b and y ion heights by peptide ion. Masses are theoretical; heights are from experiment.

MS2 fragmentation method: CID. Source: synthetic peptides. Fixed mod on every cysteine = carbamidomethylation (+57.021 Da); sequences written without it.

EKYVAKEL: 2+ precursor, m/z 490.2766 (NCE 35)
mz=722.408 i=100 assignment=y6; mz=460.277 i=72 assignment=y4
mz=424.729 i=45 assignment=b7 2+; mz=559.345 i=40 assignment=y5
mz=389.239 i=36 assignment=y3; mz=425.755 i=27 assignment=y7 2+
mz=591.314 i=23 assignment=b5; mz=421.208 i=19 assignment=b3
mz=848.451 i=17 assignment=b7; mz=719.409 i=15 assignment=b6
mz=258.145 i=13 assignment=b2; mz=260.642 i=12 assignment=b4 2+
mz=520.277 i=10 assignment=b4; mz=261.145 i=8 assignment=y2
mz=360.208 i=2 assignment=b6 2+; mz=361.708 i=1 assignment=y6 2+
mz=850.503 i=1 assignment=y7

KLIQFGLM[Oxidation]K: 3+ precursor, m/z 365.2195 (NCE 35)
mz=464.254 i=100 assignment=y4; mz=483.329 i=84 assignment=b4
mz=344.213 i=74 assignment=b6 2+; mz=242.186 i=68 assignment=b2
mz=611.322 i=63 assignment=y5; mz=306.165 i=40 assignment=y5 2+
mz=407.232 i=40 assignment=y3; mz=355.270 i=32 assignment=b3
mz=232.631 i=31 assignment=y4 2+; mz=315.702 i=22 assignment=b5 2+
mz=294.148 i=19 assignment=y2; mz=147.113 i=9 assignment=y1
mz=426.736 i=9 assignment=y7 2+; mz=474.273 i=9 assignment=b8 2+
mz=630.397 i=9 assignment=b5; mz=204.120 i=5 assignment=y3 2+
mz=400.755 i=3 assignment=b7 2+; mz=687.419 i=3 assignment=b6

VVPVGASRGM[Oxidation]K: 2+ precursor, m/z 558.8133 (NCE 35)
mz=459.745 i=100 assignment=y9 2+; mz=918.483 i=7 assignment=y9
mz=722.361 i=4 assignment=y7; mz=199.144 i=1 assignment=b2
mz=509.279 i=1 assignment=y10 2+

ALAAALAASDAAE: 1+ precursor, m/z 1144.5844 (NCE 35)
mz=997.531 i=100 assignment=b12; mz=926.494 i=91 assignment=b11
mz=855.457 i=39 assignment=b10; mz=653.398 i=24 assignment=b8
mz=582.361 i=14 assignment=b7; mz=740.430 i=8 assignment=b9
mz=511.324 i=4 assignment=b6; mz=634.268 i=3 assignment=y7
mz=747.352 i=3 assignment=y8; mz=818.389 i=3 assignment=y9
mz=398.240 i=2 assignment=b5; mz=889.426 i=1 assignment=y10

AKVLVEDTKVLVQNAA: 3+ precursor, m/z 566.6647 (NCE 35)
mz=769.451 i=100 assignment=b14 2+; mz=598.866 i=47 assignment=b11 2+
mz=804.970 i=38 assignment=b15 2+; mz=648.400 i=35 assignment=b12 2+
mz=712.430 i=24 assignment=b13 2+; mz=502.262 i=12 assignment=y5
mz=403.194 i=9 assignment=y4; mz=542.324 i=9 assignment=b10 2+
mz=492.790 i=6 assignment=b9 2+; mz=755.430 i=3 assignment=b7

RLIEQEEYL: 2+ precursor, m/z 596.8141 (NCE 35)
mz=531.267 i=100 assignment=b8 2+; mz=898.463 i=56 assignment=b7
mz=295.165 i=22 assignment=y2; mz=1061.526 i=21 assignment=b8
mz=449.735 i=9 assignment=b7 2+; mz=383.277 i=8 assignment=b3
mz=640.378 i=8 assignment=b5; mz=769.420 i=8 assignment=b6
mz=512.319 i=6 assignment=b4; mz=810.352 i=5 assignment=y6
mz=681.309 i=4 assignment=y5; mz=553.250 i=3 assignment=y4
mz=424.208 i=2 assignment=y3

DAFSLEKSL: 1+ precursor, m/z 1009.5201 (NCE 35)
mz=878.425 i=100 assignment=b8; mz=663.298 i=34 assignment=b6
mz=894.493 i=23 assignment=y8; mz=347.229 i=11 assignment=y3
mz=476.271 i=11 assignment=y4; mz=676.388 i=11 assignment=y6
mz=791.393 i=11 assignment=b7; mz=823.456 i=9 assignment=y7
mz=534.256 i=6 assignment=b5; mz=421.172 i=5 assignment=b4
mz=589.356 i=5 assignment=y5; mz=334.140 i=3 assignment=b3

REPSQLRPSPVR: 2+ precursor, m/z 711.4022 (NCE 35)
mz=633.352 i=100 assignment=y11 2+; mz=624.346 i=13 assignment=b11 2+
mz=568.830 i=7 assignment=y10 2+; mz=555.325 i=5 assignment=y5
mz=1136.653 i=5 assignment=y10; mz=867.480 i=4 assignment=b7
mz=286.151 i=3 assignment=b2; mz=574.812 i=2 assignment=b10 2+
mz=1247.686 i=2 assignment=b11; mz=1265.696 i=2 assignment=y11
mz=598.294 i=1 assignment=b5

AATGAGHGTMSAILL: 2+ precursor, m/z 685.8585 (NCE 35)
mz=620.311 i=100 assignment=b14 2+; mz=563.769 i=43 assignment=b13 2+
mz=1126.531 i=40 assignment=b13; mz=564.298 i=21 assignment=y12 2+
mz=1127.588 i=21 assignment=y12; mz=1013.447 i=15 assignment=b12
mz=507.227 i=11 assignment=b12 2+; mz=245.186 i=9 assignment=y2
mz=855.378 i=5 assignment=b10; mz=358.270 i=2 assignment=y3
mz=471.758 i=2 assignment=y9 2+; mz=516.339 i=2 assignment=y5
mz=614.821 i=2 assignment=y13 2+; mz=650.340 i=2 assignment=y14 2+
mz=942.508 i=2 assignment=y9; mz=566.268 i=1 assignment=b7
mz=623.290 i=1 assignment=b8; mz=724.337 i=1 assignment=b9
mz=1239.615 i=1 assignment=b14

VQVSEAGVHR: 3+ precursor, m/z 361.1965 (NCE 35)
mz=427.728 i=100 assignment=y8 2+; mz=228.134 i=24 assignment=b2
mz=378.193 i=21 assignment=y7 2+; mz=270.156 i=12 assignment=y5 2+
mz=491.757 i=10 assignment=y9 2+; mz=312.178 i=4 assignment=y2
mz=327.203 i=4 assignment=b3; mz=468.268 i=4 assignment=y4
mz=334.677 i=3 assignment=y6 2+; mz=539.305 i=3 assignment=y5
mz=175.119 i=2 assignment=y1; mz=234.638 i=2 assignment=y4 2+
mz=411.246 i=2 assignment=y3; mz=543.277 i=2 assignment=b5
mz=668.347 i=2 assignment=y6

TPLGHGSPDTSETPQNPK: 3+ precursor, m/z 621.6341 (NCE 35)
mz=583.320 i=100 assignment=y5; mz=590.267 i=70 assignment=b12 2+
mz=684.367 i=62 assignment=y6; mz=640.791 i=47 assignment=b13 2+
mz=810.368 i=25 assignment=b16 2+; mz=813.410 i=23 assignment=y7
mz=292.164 i=17 assignment=y5 2+; mz=525.746 i=17 assignment=b11 2+
mz=342.687 i=14 assignment=y6 2+; mz=482.230 i=14 assignment=b10 2+
mz=650.326 i=13 assignment=b7; mz=431.706 i=10 assignment=b9 2+
mz=607.288 i=10 assignment=y11 2+; mz=862.405 i=10 assignment=b9
mz=963.453 i=10 assignment=b10; mz=244.166 i=8 assignment=y2
mz=358.208 i=6 assignment=y3; mz=753.347 i=6 assignment=b15 2+
mz=900.442 i=6 assignment=y8; mz=1050.485 i=6 assignment=b11
mz=1179.528 i=6 assignment=b12; mz=486.267 i=5 assignment=y4
mz=1280.575 i=5 assignment=b13; mz=450.725 i=4 assignment=y8 2+
mz=501.249 i=4 assignment=y9 2+; mz=563.294 i=4 assignment=b6
mz=407.209 i=3 assignment=y7 2+; mz=506.272 i=3 assignment=b5
mz=776.355 i=3 assignment=y15 2+; mz=832.897 i=3 assignment=y16 2+
mz=1001.490 i=3 assignment=y9

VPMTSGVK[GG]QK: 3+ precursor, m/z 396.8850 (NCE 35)
mz=516.249 i=100 assignment=b5; mz=545.290 i=96 assignment=y9 2+
mz=517.309 i=74 assignment=y3; mz=573.270 i=50 assignment=b6
mz=496.763 i=32 assignment=y8 2+; mz=275.171 i=23 assignment=y2
mz=259.158 i=20 assignment=y3 2+; mz=672.339 i=15 assignment=b7
mz=457.742 i=12 assignment=b8 2+; mz=673.399 i=11 assignment=y5
mz=197.128 i=8 assignment=b2; mz=308.692 i=8 assignment=y4 2+
mz=431.243 i=8 assignment=y7 2+; mz=380.719 i=6 assignment=y6 2+
mz=147.113 i=5 assignment=y1; mz=429.217 i=5 assignment=b4
mz=521.771 i=5 assignment=b9 2+; mz=328.169 i=4 assignment=b3
mz=760.431 i=2 assignment=y6; mz=616.378 i=1 assignment=y4
mz=861.479 i=1 assignment=y7